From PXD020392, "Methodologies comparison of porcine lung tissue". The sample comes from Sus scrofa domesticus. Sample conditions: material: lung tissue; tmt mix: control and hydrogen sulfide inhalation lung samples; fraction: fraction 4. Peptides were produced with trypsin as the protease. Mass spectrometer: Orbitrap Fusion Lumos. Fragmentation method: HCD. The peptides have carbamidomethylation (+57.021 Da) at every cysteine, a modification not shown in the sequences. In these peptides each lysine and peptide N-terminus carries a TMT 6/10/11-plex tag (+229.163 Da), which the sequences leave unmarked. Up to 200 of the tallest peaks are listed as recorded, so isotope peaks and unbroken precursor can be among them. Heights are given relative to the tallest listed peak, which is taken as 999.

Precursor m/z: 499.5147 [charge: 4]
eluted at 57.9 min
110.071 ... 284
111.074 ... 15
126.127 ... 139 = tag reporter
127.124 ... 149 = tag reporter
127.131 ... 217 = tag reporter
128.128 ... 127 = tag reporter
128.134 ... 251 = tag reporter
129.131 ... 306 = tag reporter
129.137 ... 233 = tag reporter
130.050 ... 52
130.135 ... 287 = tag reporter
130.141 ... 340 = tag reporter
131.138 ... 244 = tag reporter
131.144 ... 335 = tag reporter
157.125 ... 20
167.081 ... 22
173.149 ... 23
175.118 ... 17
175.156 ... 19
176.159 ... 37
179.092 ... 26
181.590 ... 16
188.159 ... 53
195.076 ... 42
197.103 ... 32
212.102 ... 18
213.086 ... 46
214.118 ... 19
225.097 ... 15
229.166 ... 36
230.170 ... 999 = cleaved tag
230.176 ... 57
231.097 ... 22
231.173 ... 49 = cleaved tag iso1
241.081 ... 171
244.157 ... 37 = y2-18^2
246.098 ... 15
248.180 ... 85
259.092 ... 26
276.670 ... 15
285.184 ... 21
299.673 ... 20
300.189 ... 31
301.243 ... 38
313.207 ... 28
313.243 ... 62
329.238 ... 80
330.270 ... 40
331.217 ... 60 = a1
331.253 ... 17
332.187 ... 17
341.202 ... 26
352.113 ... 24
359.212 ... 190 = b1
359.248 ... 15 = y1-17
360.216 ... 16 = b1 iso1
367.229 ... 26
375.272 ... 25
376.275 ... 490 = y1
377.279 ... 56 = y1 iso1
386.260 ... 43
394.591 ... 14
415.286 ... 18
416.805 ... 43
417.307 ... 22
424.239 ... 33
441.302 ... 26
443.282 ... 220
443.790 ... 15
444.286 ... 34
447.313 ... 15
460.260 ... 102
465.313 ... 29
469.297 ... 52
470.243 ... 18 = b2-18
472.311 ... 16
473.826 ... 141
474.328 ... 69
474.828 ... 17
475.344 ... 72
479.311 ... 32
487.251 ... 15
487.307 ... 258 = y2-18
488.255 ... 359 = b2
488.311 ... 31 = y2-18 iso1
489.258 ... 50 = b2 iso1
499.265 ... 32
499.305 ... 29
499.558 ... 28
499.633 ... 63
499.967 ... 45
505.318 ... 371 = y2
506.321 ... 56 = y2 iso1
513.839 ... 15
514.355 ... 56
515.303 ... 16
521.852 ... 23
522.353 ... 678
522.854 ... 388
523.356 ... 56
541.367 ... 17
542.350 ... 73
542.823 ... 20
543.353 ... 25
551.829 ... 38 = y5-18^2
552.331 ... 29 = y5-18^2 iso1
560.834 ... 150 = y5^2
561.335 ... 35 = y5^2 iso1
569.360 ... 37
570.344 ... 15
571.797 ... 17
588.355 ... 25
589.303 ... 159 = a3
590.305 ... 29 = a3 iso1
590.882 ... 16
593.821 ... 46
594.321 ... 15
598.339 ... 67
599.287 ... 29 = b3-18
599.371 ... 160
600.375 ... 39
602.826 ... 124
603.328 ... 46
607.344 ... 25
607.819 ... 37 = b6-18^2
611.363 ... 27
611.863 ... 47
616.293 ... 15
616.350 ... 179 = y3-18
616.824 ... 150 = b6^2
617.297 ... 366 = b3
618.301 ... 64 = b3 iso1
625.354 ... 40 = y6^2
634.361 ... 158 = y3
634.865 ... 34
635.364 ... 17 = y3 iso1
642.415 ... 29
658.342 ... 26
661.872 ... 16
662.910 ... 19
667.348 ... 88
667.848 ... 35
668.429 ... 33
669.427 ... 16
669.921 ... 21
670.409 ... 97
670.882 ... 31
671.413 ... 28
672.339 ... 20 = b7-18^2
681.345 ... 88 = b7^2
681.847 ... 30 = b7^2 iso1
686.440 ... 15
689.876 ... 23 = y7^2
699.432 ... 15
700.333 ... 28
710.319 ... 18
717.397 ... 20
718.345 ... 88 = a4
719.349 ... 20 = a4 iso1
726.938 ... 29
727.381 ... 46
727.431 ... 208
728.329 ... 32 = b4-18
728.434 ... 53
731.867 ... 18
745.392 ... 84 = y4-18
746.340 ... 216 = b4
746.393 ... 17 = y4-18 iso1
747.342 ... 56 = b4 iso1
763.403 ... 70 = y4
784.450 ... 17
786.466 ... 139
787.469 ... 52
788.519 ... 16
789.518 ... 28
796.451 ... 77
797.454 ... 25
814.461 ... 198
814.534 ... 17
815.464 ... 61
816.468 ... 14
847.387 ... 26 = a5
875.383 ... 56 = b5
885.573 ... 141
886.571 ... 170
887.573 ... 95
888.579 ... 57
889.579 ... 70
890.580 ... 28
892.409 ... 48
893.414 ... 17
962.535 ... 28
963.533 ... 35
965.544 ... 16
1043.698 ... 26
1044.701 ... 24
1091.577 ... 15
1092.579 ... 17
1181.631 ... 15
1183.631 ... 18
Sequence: EEEEEKEEEK, 99%
Elemental formula: C76[13C]12H142N15[15N]3O33 | Calculated mass: 1994.0300 Da | Bonds covered: 9 of 9 | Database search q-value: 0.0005 | Neutral mass: 1994.030 Da | Stretches of unproven order: none
Apparently also in the isolation window: VNVGAGSHPNKVK, 4+, precursor 499.31. Ions: b2 = 443.282, y2 = 475.344, b3 = 542.350, b4 = 599.371, b5 = 670.409, b6 = 727.431, b7 = 814.461, y5 = 1043.698